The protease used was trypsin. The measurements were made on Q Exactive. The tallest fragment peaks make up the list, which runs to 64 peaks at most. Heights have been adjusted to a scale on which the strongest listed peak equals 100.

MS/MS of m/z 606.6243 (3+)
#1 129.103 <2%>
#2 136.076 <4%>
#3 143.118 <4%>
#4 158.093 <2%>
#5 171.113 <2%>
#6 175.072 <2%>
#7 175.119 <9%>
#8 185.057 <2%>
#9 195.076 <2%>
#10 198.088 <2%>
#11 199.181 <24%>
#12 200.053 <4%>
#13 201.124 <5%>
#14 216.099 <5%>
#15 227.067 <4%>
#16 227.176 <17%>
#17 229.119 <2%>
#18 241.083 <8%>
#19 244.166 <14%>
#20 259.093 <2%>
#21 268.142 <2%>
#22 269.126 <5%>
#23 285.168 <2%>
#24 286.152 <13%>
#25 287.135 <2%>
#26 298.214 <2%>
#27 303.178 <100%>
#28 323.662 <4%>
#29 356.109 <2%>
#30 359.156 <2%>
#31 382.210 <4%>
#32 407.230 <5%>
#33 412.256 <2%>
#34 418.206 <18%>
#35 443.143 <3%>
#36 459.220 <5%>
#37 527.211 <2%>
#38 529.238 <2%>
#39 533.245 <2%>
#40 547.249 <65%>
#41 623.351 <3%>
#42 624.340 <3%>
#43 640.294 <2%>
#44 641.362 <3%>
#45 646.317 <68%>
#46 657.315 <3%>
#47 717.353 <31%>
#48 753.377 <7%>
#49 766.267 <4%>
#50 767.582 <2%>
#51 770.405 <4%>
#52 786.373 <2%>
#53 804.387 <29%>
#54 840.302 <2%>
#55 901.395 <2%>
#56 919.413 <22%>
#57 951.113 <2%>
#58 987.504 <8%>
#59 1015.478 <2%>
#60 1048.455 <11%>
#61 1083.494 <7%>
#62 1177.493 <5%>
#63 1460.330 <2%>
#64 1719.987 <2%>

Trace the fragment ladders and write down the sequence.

The neutral mass calculated from the precursor m/z 606.6243 and charge 3+ is 1816.851 Da.

Here is the y series, read from the C-terminus and starting from water plus a proton (19.018):
y1 175.119: +156.101 = R
y2 303.178: +128.059 = Q
y3 418.206: +115.028 = D
y4 547.249: +129.043 = E
y5 646.317: +99.068 = V
y6 717.353: +71.036 = A
y7 804.387: +87.034 = S
y8 919.413: +115.026 = D
y9 1048.455: +129.042 = E
y10 1177.493: +129.038 = E
Difference between MH+ and the last y ion: 640.37 = a gap, left open

b series from the N-terminal end, starting value H+ (1.007):
b2 227.176: +226.169 = perhaps L/I + L/I
b3 298.214: +71.038 = A
b4 412.256: +114.042 = N
b6 641.362: +229.106 = a gap that fits Q + T (order open)
b7 770.405: +129.043 = E

Together the steps give <226.169>AN<229.106>EEDSAVEDQR, with each open stretch written as its mass.

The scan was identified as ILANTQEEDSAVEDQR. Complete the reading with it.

- IL: calculated 226.168, observed 226.169
- TQ: calculated 229.106, observed 229.106
The peptide's calculated mass is 1816.844 Da.

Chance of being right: 99%
Assigned peaks:
| m/z | ion |
|---|---|
| 143.12 | int(AV-CO) |
| 158.09 | y1-NH3 |
| 171.11 | int(AV) |
| 175.12 | y1 |
| 198.09 | int(NT-H2O) |
| 199.18 | a2 |
| 201.12 | int(VE-CO) |
| 216.10 | int(NT) |
| 227.18 | b2 |
| 229.12 | int(VE) |
| 241.08 | int(EE-H2O) |
| 259.09 | int(EE) |
| 269.13 | int(ANT-H2O) |
| 285.17 | y2-H2O |
| 286.15 | y2-NH3 |
| 287.14 | int(ANT) |
| 298.21 | b3 |
| 303.18 | y2 |
| 323.66 | y5²⁺ |
| 359.16 | int(TQE) |
| 412.26 | b4 |
| 418.21 | y3 |
| 529.24 | y4-H2O |
| 547.25 | y4 |
| 623.35 | b6-H2O |
| 624.34 | b6-NH3 |
| 641.36 | b6 |
| 646.32 | y5 |
| 717.35 | y6 |
| 753.38 | b7-NH3 |
| 770.41 | b7 |
| 786.37 | y7-H2O |
| 804.39 | y7 |
| 901.40 | y8-H2O |
| 919.41 | y8 |
| 1048.46 | y9 |
| 1083.49 | b10-H2O |
| 1177.49 | y10 |